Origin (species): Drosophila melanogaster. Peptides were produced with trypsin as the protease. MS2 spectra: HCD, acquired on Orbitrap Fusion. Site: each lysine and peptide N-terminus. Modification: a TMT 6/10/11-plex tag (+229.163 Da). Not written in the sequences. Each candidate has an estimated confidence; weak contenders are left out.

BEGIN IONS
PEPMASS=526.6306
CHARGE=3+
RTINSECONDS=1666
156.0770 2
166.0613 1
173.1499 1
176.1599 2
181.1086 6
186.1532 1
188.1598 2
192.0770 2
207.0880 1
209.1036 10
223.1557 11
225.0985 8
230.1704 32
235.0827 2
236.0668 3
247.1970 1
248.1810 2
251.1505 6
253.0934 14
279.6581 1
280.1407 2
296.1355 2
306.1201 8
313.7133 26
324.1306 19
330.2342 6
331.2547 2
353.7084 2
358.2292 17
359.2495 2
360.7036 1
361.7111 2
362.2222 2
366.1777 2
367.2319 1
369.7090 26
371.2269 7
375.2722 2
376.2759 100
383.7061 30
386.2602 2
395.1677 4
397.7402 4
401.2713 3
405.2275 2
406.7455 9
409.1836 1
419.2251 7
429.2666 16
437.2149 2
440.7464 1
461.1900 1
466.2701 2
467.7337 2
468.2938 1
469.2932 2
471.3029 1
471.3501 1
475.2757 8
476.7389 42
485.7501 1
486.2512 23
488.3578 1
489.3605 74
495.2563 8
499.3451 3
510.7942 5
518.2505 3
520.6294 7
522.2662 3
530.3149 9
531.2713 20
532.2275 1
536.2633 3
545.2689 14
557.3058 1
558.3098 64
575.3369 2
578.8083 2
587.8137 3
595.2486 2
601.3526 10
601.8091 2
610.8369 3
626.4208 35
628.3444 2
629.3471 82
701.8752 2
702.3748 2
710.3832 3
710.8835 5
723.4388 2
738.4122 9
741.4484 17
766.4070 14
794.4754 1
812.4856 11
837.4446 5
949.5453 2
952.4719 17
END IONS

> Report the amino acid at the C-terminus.
The residue is lysine (K).

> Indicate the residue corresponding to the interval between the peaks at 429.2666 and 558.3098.
The residue mass of glutamate (E) is 129.0426, which matches the gap of 129.0432.

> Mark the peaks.
y1 +K (376.2759) | y2 +I (489.3605) | y3 +H (626.4208) | y3++ (313.7133) | y4 +D (741.4484) | y4++ (371.2269) | y5 +A (812.4856) | y5++ (406.7455) | y6 +H (949.5453) | y6++ (475.2757) | y7++ +A (510.7942) | y9++ +AE (610.8369) | b1 +Q (358.2292) | b2 +A (429.2666) | b3 +E (558.3098) | b4 +A (629.3471) | b5 +H (766.4070) | b5++ (383.7061) | b6 +A (837.4446) | b6++ (419.2251) | b7 +D (952.4719) | b7++ (476.7389) | b8++ +H (545.2689) | b9++ +I (601.8091) | y1-NH3 (359.2495) | y2-H2O (471.3501) | y4-H2O (723.4388) | y4-H2O++ (362.2222) | y5-H2O (794.4754) | y5-H2O++ (397.7402) | y6-H2O++ (466.2701) | b7-H2O++ (467.7337) | b8-H2O++ (536.2633) | a1 (330.2342) | a2 (401.2713) | a3 (530.3149) | a4 (601.3526) | a5 (738.4122) | precursor-H2O+++ (520.6294) | int AH-CO (181.1086) | int AH (209.1036) | int HI-CO (223.1557) | int DH-CO (225.0985) | int HI (251.1505) | int DH (253.0934) | int AHA (280.1407) | int HAD (324.1306) | int DHI (366.1777) | int AHAD (395.1677) | int AEAH (409.1836) | int ADHI (437.2149) | int HADH (461.1900) | whole tag (230.1704)

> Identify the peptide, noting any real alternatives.
QAEAHADHIK
Chance of being right: 99%
Lower-ranked matches: none

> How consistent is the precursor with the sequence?
The error is -1.7 ppm relative to the theoretical m/z of 526.6315.

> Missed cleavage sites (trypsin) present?
Missed sites: 0.